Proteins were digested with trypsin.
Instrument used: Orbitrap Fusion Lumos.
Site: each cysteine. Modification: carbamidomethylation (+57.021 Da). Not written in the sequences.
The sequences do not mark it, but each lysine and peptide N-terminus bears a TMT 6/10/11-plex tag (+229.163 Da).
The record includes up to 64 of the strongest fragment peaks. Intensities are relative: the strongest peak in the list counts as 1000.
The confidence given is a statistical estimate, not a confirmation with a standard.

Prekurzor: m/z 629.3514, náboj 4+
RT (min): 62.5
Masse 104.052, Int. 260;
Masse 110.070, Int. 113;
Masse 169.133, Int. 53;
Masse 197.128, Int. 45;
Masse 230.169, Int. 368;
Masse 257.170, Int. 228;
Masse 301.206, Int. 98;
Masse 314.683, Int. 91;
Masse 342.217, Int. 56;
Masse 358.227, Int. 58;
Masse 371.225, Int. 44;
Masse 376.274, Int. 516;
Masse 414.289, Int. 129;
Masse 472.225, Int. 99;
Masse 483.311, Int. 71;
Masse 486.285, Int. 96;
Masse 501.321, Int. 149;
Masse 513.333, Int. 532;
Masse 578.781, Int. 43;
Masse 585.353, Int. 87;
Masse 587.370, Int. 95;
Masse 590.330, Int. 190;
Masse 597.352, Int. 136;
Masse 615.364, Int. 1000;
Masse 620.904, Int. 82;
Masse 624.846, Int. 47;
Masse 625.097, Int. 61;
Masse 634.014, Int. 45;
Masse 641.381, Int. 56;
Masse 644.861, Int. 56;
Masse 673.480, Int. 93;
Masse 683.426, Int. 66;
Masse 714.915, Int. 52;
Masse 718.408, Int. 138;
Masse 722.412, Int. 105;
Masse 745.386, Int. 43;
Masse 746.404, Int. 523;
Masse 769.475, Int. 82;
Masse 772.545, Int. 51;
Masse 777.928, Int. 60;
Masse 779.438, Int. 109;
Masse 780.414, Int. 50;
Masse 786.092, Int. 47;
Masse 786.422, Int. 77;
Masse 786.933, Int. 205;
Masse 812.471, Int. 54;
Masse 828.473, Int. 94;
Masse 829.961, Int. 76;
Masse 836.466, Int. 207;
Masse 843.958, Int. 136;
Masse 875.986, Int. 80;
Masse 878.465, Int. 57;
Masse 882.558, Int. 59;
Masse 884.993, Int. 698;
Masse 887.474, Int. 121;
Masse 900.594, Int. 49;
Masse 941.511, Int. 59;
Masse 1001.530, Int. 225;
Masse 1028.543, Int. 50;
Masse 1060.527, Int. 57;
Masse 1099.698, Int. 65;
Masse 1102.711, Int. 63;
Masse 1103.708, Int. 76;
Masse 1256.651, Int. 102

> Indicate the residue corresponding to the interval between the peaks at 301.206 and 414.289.
Measured gap 113.083 versus residue mass 113.084: a match to leucine or isoleucine (L/I).

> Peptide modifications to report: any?
Modifications to report: none.

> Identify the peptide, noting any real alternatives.
1. AISNMPVEKEESLDHK (99%)

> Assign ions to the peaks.
104.052,immonium M
110.070,immonium H
169.133,internal-PV-CO
197.128,internal-PV
230.169,tag ion
257.170,y2++
301.206,b1
314.683,y3++
371.225,y4++
376.274,y1
414.289,b2
483.311,b3-H2O
501.321,b3
513.333,y2
587.370,a4
590.330,y11+++
597.352,b4-H2O
615.364,b4
624.846,precursor-H2O++++
625.097,precursor-NH3++++
634.014,y12+++
683.426,internal-PVEK
714.915,b9++
718.408,a5
722.412,y8++
745.386,internal-EKEE
746.404,b5
777.928,y9-H2O++
779.438,b10++
786.933,y9++
812.471,internal-PVEKE
828.473,y5
836.466,y10++
843.958,b11++
875.986,y11-H2O++
878.465,b12-H2O++
884.993,y11++
887.474,b12++
941.511,y12-H2O++
1001.530,b14++

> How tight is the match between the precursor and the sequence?
Calculated m/z: 629.3515; error: -0.1 ppm.